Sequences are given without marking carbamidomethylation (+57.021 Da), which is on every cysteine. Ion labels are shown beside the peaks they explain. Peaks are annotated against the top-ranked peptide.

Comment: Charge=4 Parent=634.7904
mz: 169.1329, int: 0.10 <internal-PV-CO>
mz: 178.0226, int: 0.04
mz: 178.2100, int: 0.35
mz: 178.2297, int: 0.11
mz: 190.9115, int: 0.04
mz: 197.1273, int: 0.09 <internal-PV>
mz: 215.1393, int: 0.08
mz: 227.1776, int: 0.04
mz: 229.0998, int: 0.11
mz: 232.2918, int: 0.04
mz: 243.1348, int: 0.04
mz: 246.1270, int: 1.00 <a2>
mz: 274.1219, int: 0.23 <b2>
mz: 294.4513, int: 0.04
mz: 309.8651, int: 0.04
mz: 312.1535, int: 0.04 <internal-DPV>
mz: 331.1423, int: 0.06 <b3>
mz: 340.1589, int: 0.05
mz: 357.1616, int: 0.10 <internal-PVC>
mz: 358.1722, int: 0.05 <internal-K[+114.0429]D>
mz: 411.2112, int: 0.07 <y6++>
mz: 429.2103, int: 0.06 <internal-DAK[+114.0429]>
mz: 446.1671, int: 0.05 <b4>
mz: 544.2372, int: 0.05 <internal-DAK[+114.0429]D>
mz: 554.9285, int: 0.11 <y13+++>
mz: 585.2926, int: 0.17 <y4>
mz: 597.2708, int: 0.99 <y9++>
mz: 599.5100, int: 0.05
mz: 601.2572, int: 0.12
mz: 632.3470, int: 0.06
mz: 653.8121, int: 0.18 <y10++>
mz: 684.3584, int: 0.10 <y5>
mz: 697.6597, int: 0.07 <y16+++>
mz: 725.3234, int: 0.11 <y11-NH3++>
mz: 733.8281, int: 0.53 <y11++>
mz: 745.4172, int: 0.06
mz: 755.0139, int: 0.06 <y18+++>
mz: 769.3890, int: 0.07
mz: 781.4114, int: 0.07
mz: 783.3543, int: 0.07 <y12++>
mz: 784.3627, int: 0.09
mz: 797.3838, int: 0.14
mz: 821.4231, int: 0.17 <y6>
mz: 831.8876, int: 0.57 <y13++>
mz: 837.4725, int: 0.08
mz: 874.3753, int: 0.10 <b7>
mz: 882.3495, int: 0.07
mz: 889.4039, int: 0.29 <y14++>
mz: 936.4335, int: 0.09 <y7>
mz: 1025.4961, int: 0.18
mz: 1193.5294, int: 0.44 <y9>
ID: CLGDAK[+114.0429]DPVCLPCDHVHCLR
Probability correct: 0.99
Mods: a diglycine remnant of ubiquitin on K6
Calculated mass: 2535.1239 Da
Precursor mass error: +3.4 ppm
Cleavages seen: 13 of 19
Protein match: E3 ubiquitin-protein ligase RNF213 (RNF213, Q63HN8)
Residues: 4000-4019
Termini: one end was not made by the enzyme

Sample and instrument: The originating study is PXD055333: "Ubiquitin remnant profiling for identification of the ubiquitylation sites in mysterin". Taxonomy: Homo sapiens. Conditions of this sample: strain: HEK293T; material: cells; genotype: mysterin RZ finger mutant (H4509A) overexpression; extract: K-ε-GG ubiquitin remnant peptide enrichment. The proteins underwent trypsin digestion. Acquisition details: instrument Orbitrap Fusion Lumos, fragmentation HCD.